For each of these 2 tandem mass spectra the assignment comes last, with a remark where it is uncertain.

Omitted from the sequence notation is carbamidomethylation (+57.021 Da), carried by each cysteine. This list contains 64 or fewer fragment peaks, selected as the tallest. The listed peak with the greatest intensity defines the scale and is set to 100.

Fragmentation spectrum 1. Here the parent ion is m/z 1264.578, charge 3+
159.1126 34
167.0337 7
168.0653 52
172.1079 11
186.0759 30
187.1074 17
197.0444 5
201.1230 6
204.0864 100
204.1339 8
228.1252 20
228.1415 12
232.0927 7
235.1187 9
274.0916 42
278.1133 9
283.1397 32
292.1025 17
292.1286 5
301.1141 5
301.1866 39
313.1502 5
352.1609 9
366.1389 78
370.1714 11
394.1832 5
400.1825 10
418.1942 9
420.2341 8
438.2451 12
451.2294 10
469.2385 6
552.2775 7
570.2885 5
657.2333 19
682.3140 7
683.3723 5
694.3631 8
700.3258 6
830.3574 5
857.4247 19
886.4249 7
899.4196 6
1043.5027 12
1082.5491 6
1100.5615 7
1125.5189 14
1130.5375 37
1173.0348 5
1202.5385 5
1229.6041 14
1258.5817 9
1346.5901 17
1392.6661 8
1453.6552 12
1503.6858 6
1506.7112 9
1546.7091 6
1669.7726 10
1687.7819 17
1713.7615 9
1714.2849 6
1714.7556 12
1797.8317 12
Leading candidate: unknown

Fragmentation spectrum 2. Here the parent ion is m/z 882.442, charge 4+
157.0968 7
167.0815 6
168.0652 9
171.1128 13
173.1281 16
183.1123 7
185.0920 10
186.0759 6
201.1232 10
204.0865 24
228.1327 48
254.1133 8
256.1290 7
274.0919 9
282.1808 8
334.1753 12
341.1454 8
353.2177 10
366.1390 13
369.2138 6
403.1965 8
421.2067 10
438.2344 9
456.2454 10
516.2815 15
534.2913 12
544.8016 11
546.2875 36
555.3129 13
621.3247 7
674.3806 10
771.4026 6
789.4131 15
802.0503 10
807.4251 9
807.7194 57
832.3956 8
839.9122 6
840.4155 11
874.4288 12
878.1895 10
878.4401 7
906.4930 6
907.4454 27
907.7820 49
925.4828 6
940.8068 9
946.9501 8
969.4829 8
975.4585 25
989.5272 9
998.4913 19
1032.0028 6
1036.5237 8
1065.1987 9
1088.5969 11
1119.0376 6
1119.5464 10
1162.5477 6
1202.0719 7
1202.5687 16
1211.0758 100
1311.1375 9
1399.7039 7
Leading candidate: TVTATFGYPFRLNEASFQPPPGVNICDVNWK with an M+1 precursor
Confidence in the match: less likely, 25%
Competing matches: none
Labelled peaks: 201.1232: b2 +TV; 621.3247: b6; 878.4401: b16(2+); 183.1123: b2-H2O; 456.2454: b5-H2O; 173.1281: a2

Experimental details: Recorded for this sample: material: serum. The peptides result from digestion with trypsin. The spectra were recorded with HCD fragmentation.